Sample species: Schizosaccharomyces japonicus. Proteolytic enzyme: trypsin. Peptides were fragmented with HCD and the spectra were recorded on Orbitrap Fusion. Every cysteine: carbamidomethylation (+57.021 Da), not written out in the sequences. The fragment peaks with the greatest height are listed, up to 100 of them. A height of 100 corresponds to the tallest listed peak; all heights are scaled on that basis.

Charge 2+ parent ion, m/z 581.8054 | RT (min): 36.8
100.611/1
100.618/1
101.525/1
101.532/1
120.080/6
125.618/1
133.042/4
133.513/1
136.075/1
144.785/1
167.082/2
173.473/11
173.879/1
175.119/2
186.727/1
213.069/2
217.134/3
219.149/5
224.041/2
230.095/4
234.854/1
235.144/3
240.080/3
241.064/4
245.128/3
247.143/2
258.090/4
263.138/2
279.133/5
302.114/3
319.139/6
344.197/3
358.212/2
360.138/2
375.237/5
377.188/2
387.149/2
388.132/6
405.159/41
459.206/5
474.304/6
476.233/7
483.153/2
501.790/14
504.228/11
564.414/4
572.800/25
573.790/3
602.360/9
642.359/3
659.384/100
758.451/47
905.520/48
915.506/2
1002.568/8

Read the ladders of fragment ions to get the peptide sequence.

From precursor m/z 581.8054 and charge 2+, the neutral mass comes to 1161.596 Da.

y series, C-terminal residue first, counted from water plus a proton (19.018):
y1 175.119: +156.101 = R
y3 375.237: +200.118 = tentatively L/I + S, or T + V, order unknown
y4 474.304: +99.067 = V
y5 602.360: +128.056 = Q
y6 659.384: +57.024 = G
y7 758.451: +99.067 = V
y8 905.520: +147.069 = F
y9 1002.568: +97.048 = P
Remainder from the last y ion to MH+: 160.04 = C(+57.02)

b-ion ladder, read starting at the N-terminus, from a single proton (1.007):
b2 258.090: +257.083 = tentatively C(+57.02) + P, or E + Q, order unknown
b3 405.159: +147.069 = F
b4 504.228: +99.069 = V

These steps get as far as CPFVGQV<200.118>R, leaving the gaps open.

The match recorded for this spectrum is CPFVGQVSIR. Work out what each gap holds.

SI weighs 200.116, for the gap of 200.118.
Peptide mass: 1161.596 Da (calculated).

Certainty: confident, 99%
Fragment annotation:
120.080  imm(F)
133.042  a1
175.119  y1
217.134  int(PF-CO)
219.149  int(FV-CO)
230.095  a2
240.080  b2-H2O
245.128  int(PF)
247.143  int(FV)
258.090  b2
344.197  int(PFV)
358.212  y3-NH3
375.237  y3
387.149  b3-H2O
405.159  b3
474.304  y4
476.233  a4
501.790  y9++
504.228  b4
572.800  parent-H2O++
602.360  y5
642.359  y6-NH3
659.384  y6
758.451  y7
905.520  y8
1002.568  y9